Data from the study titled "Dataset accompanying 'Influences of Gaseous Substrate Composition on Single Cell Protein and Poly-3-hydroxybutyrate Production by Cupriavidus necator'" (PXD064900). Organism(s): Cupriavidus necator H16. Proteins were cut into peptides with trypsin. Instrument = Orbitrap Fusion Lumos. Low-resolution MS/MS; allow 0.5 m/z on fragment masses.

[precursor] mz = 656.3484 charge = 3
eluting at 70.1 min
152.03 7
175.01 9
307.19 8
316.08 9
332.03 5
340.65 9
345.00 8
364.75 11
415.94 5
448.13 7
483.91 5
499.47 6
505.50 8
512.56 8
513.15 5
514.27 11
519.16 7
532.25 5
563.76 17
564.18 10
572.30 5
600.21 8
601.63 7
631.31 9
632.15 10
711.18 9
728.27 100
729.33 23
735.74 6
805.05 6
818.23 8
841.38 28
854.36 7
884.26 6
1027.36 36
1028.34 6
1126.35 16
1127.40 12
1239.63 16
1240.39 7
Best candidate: VREQSPSENVLPSAQGIR (strong)
Chemical formula: C82H139N27O29; Calculated mass: 1966.0232 Da; Mass error: +0.1 ppm; Intensity explained: 68%; Backbone bonds with an ion: 8 of 17; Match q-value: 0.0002
Peak annotations:
152.03 7 "unknown"
175.01 9 "y1"
307.19 8 "unknown"
316.08 9 "y6++"
332.03 5 "unknown"
340.65 9 "unknown"
345.00 8 "y3"
364.75 11 "y7++"
415.94 5 "unknown"
448.13 7 "unknown"
483.91 5 "unknown"
499.47 6 "unknown"
505.50 8 "unknown"
512.56 8 "unknown"
513.15 5 "b4"
514.27 11 "b9++"
519.16 7 "unknown"
532.25 5 "unknown"
563.76 17 "b10++"
564.18 10 "unknown"
572.30 5 "a5"
600.21 8 "b5"
601.63 7 "unknown"
631.31 9 "y6"
632.15 10 "unknown"
711.18 9 "unknown"
728.27 100 "y7"
729.33 23 "y7 13C"
735.74 6 "unknown"
805.05 6 "unknown"
818.23 8 "unknown"
841.38 28 "y8"
854.36 7 "unknown"
884.26 6 "unknown"
1027.36 36 "b9"
1028.34 6 "b9 13C"
1126.35 16 "b10"
1127.40 12 "b10 13C"
1239.63 16 "b11"
1240.39 7 "unknown"